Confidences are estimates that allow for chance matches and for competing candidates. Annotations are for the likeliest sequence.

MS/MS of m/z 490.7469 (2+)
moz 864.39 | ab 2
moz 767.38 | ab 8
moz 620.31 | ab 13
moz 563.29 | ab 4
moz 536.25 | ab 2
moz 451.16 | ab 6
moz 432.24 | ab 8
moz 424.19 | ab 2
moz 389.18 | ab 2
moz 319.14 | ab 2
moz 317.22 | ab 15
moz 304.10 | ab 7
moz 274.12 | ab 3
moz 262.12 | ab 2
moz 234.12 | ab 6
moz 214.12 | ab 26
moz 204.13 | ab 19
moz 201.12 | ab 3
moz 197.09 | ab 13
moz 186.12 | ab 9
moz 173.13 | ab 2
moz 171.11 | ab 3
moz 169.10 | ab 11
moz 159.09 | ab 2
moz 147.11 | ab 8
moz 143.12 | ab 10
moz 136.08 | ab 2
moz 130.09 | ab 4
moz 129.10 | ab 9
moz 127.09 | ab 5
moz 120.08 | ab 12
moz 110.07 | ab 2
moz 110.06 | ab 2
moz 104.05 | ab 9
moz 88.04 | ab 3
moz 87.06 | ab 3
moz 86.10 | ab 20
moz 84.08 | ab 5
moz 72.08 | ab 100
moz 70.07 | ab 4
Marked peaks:
m/z 72.08: Imm-V
m/z 214.12: b2
m/z 86.10: Imm-L/I
m/z 204.13: y2
m/z 317.22: y3
m/z 197.09: b2-NH3
m/z 620.31: y6
m/z 120.08: Imm-F
m/z 143.12: internal-IG-CO
m/z 129.10: y1-H2O
m/z 186.12: a2
m/z 104.05: Imm-M
m/z 147.11: y1
m/z 432.24: y4
m/z 767.38: y7
m/z 304.10: internal-GMD
m/z 451.16: internal-FGMD
m/z 234.12: internal-NF-CO
m/z 84.08: Imm-K-NH3
m/z 563.29: y5
m/z 130.09: y1-NH3
m/z 87.06: Imm-N
m/z 171.11: internal-IG
m/z 88.04: Imm-D
m/z 319.14: internal-NFG
m/z 864.39: y8-NH3
m/z 262.12: internal-NF
Candidate peptides:
#1 VNFGMDIGK [99%]
Formula: C43H69N11O13S | Theoretical neutral mass: 979.4797 Da | Error: -0.5 ppm | Matched intensity: 88% | Bonds covered: 7 of 8 | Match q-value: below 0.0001 | Protein: Pyruvate kinase (pklr, A0A8C4E580) | Protein positions: 605-613 | Precursor neutral mass: 979.479 Da

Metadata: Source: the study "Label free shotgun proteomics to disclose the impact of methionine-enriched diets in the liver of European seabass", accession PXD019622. Taxonomy: Dicentrarchus labrax. Sample conditions: material: liver; time: 85 days of feeding. Digestion was done with trypsin. Spectra from Q Exactive.